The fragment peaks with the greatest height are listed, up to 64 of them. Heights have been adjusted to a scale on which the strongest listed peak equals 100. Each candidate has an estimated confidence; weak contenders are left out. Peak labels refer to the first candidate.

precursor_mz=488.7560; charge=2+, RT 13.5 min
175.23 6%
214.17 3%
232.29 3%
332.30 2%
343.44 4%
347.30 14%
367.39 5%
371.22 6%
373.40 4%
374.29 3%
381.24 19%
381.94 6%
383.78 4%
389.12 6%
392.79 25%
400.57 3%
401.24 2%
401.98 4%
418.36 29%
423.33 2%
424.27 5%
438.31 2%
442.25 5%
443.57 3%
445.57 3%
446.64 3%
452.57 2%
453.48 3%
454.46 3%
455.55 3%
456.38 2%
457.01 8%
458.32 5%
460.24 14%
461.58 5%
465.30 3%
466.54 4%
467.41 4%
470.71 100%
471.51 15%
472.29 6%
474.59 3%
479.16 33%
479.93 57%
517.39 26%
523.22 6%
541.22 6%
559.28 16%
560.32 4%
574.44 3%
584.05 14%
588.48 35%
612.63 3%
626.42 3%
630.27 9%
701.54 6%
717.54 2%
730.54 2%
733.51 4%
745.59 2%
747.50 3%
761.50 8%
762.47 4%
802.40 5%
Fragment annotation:
y_2 +GR	232.29
y_3 +D	347.30
y_4 +A	418.36
y_5 +V	517.39
y_6 +A	588.48
y_7 +I	701.54
b_5	460.24
b_6 +V	559.28
b_7 +A	630.27
b_8 +D	745.59
y_4-NH3	401.24
y_8-H2O^2	392.79
b_4-H2O	371.22
b_5-H2O	442.25
p-H2O^2	479.93
b_6 13C	560.32
Candidate sequences:
* SSTIAVADGR, 0.99
Modified residues: none
Molecular formula: C39H69N13O16
Theoretical neutral mass: 975.4985 Da
Explained intensity: 42%
Cleavages seen: 6 of 9
Neutral mass: 975.497 Da
Residues the ladder does not order: S1-T3, G9-R10

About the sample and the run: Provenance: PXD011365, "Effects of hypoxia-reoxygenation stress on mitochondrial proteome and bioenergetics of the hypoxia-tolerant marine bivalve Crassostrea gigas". Taxon: Magallana gigas. Recorded for this sample: material: gill mitochondria. The protease here was trypsin. Frag. method: CID. Fragments were measured at unit resolution, so match them within 0.5 m/z.